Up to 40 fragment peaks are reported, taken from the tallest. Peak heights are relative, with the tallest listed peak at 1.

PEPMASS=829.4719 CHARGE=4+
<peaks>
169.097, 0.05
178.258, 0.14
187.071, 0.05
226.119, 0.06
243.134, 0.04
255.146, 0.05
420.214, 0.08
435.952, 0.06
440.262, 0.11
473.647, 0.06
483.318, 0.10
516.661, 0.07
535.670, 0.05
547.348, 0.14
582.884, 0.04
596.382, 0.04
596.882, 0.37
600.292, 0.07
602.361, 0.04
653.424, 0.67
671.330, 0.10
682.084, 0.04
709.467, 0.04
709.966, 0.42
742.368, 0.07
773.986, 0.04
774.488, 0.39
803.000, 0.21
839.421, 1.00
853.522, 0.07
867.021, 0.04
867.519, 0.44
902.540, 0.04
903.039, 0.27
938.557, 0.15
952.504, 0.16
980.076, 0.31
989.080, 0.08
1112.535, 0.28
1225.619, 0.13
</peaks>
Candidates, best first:
#1 [+304.2071]-LK[+304.2071]DQVLLEGEAATLLC[+57.0215]LPAAC[+57.0215]PAPR, 0.99
PTMs: a TMTpro tag on the N-terminus, a TMTpro tag on K2, carbamidomethylation on C16 and carbamidomethylation on C21; Elemental formula: C134[13C]14H250N34[15N]4O42S2; Theoretical neutral mass: 3313.8387 Da; Precursor error: +6.0 ppm; Matched intensity: 88%; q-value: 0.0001; From protein: Striated muscle-specific serine/threonine-protein kinase (Speg, Q62407); Taxon: Mus musculus; Neutral mass: 3313.858 Da; Residues the ladder does not order: L1-D3, P22-R25
Explained peaks:
y8+: 839.421
b6++: 653.424
b10++: 867.519
b7++: 709.966
b8++: 774.488
b5++: 596.882
b13-H2O++: 980.076
y10+: 1112.535
b11++: 903.039
b9++: 803.000
y9+: 952.504
b12++: 938.557
b4++: 547.348
y11+: 1225.619
y4+: 440.262
b3++: 483.318
y6+: 671.330
b13++: 989.080
y8++: 420.214
y7+: 742.368
y5+: 600.292
y2-NH3+: 255.146
internal PA: 169.097
internal EG: 187.071
internal LE: 243.134

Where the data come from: Derived from Mus musculus. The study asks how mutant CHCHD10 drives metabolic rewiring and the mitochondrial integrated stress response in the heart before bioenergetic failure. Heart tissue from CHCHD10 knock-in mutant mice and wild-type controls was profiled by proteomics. Proteins were proteolysed with trypsin. Fragmentation by HCD; spectra measured on Orbitrap Fusion Lumos.